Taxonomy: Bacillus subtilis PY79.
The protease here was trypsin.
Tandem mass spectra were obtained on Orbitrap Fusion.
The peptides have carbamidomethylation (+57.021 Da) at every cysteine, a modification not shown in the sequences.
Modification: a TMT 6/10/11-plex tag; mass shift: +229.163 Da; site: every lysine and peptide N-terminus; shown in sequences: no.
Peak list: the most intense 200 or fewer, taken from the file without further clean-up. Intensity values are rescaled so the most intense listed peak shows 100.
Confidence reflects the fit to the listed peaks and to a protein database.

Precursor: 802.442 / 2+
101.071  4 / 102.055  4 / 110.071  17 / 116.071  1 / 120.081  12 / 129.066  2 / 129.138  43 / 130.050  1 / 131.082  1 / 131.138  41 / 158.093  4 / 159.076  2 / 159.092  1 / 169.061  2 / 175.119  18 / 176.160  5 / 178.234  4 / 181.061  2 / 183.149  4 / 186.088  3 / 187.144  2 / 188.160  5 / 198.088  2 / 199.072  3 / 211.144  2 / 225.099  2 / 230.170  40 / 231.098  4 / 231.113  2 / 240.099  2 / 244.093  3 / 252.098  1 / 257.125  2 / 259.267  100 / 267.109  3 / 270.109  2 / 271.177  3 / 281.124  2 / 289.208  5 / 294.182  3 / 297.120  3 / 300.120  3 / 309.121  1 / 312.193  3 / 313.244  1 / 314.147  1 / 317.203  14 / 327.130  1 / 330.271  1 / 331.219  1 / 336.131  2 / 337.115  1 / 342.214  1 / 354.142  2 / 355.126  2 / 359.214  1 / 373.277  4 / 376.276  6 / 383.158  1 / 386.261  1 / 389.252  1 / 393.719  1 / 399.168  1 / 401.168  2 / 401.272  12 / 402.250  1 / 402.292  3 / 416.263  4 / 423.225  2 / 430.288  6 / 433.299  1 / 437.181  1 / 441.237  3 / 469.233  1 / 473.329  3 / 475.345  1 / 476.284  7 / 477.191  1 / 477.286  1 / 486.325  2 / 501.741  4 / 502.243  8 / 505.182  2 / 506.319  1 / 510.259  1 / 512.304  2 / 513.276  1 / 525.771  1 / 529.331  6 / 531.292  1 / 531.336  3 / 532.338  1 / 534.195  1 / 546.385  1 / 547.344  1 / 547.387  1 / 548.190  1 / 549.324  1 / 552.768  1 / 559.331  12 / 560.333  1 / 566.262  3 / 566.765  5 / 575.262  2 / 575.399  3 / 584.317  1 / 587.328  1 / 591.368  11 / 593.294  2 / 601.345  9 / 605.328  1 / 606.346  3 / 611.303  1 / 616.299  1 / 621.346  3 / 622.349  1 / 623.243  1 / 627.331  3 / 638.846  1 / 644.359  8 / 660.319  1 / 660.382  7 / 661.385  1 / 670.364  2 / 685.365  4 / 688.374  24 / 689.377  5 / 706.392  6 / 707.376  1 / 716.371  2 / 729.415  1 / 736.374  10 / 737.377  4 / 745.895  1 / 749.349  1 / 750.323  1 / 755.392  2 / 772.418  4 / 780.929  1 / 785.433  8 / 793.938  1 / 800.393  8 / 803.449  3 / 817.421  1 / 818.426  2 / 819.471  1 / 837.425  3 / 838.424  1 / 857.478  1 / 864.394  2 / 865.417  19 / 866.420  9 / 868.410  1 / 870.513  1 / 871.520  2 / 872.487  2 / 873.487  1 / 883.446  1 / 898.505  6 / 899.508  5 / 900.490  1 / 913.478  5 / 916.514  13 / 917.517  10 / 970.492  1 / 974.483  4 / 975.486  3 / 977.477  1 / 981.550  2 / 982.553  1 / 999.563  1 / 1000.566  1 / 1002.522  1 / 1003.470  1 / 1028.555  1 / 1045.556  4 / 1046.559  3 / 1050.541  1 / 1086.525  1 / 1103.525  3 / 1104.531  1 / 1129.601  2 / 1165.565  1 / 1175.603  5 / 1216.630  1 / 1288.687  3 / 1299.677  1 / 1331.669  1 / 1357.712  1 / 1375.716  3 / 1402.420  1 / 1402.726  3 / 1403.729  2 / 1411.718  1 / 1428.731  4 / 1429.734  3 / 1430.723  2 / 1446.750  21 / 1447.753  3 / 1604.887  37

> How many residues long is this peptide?
Residues: 12.

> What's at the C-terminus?
Arginine, i.e. R.

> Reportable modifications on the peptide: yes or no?
No, none.

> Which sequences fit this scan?
SIEEPITESTIR, 99%

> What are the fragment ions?
175.119 (y(1)), 389.252 (y(3)), 476.284 (y(4)), 605.328 (y(5)), 916.514 (y(8)), 1045.556 (y(9)), 317.203 (b(1)), 430.288 (b(2)), 559.331 (b(3)), 688.374 (b(4)), 785.433 (b(5)), 898.505 (b(6)), 999.563 (b(7)), 158.093 (y(1)-17), 271.177 (y(2)-17), 670.364 (b(4)-18), 981.550 (b(7)-18), 289.208 (a(1)), 402.292 (a(2)), 531.336 (a(3)), 660.382 (a(4)), 870.513 (a(6)), 294.182 (int(PIT-18)), 312.193 (int(PIT)), 441.237 (int(EPIT)), 469.233 (int(IEEP)), 102.055 (immonium E), 230.170 (cleaved tag), 129.138 (reporter ion), 131.138 (reporter ion), 477.286 (y(4) iso1), 532.338 (a(3) iso1), 560.333 (b(3) iso1), 661.385 (a(4) iso1), 689.377 (b(4) iso1), 899.508 (b(6) iso1), 917.517 (y(8) iso1), 982.553 (b(7)-18 iso1), 1000.566 (b(7) iso1), 1046.559 (y(9) iso1)

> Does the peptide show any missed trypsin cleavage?
None present.

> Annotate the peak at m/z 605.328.
At m/z 605.328 the ion is y(5), which denotes the last 5 residues (ESTIR), charge 1+.